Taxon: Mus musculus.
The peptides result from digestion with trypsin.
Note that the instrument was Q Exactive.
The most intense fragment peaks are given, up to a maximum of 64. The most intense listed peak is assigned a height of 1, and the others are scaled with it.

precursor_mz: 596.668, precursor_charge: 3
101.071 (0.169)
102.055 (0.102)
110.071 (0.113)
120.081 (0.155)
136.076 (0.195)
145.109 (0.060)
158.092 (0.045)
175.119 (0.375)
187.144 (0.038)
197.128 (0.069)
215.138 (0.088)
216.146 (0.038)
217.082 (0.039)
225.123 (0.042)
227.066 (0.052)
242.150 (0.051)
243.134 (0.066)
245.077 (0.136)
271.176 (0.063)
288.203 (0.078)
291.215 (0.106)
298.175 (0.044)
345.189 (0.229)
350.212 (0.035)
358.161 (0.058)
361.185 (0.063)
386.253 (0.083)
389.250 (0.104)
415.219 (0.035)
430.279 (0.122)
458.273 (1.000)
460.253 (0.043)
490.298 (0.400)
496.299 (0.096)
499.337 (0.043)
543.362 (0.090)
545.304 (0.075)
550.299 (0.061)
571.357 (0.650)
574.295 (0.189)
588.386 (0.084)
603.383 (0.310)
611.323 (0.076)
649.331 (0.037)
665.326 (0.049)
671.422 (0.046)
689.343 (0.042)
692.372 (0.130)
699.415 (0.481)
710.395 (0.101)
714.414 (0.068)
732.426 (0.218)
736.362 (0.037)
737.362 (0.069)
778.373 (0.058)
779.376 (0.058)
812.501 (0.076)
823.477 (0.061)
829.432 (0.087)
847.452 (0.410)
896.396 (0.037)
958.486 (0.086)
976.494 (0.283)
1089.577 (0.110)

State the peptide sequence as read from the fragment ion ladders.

A precursor at m/z 596.668 with charge 3+ means a neutral mass of 1786.982 Da.

In the y series, reading runs from the C-terminus and begins at water plus a proton (19.018):
y1 175.119: +156.101 = R
y2 288.203: +113.084 = L/I
y3 389.250: +101.047 = T
y4 490.298: +101.048 = T
y5 603.383: +113.085 = L/I
y6 732.426: +129.043 = E
y7 847.452: +115.026 = D
y8 976.494: +129.042 = E
y9 1089.577: +113.083 = L/I
Gap between the last y ion and the whole peptide (MH+): 698.41 = an unresolved gap

In the b series, reading runs from the N-terminus and begins at a proton (1.007):
b1 216.146: +215.139 = A with the terminal +144.10
b2 345.189: +129.043 = E
b3 458.273: +113.084 = L/I
b4 571.357: +113.084 = L/I
b5 699.415: +128.058 = Q
b6 812.501: +113.086 = L/I

Assigned peptide (itraq4)-AELIQLEDEITTLR, theoretical mass 1786.980 Da. The mass differences alone cannot distinguish L from I.

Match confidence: 99%
Peak assignments: 175.119 is y1; 288.203 is y2; 389.250 is y3; 490.298 is y4; 603.383 is y5; 732.426 is y6; 847.452 is y7; 976.494 is y8; 1089.577 is y9; 216.146 is b1; 345.189 is b2; 458.273 is b3; 571.357 is b4; 699.415 is b5; 812.501 is b6; 158.092 is y1-NH3; 271.176 is y2-NH3; 714.414 is y6-H2O; 958.486 is y8-H2O; 430.279 is a3; 543.362 is a4; 671.422 is a5; 187.144 is int(IT-CO); 197.128 is int(IT-H2O); 215.138 is int(IT); 217.082 is int(ED-CO); 225.123 is int(EL-H2O); 227.066 is int(ED-H2O); 242.150 is int(IQ); 243.134 is int(EL); 245.077 is int(ED); 358.161 is int(LED); 101.071 is immonium Q; 102.055 is immonium E; 145.109 is whole tag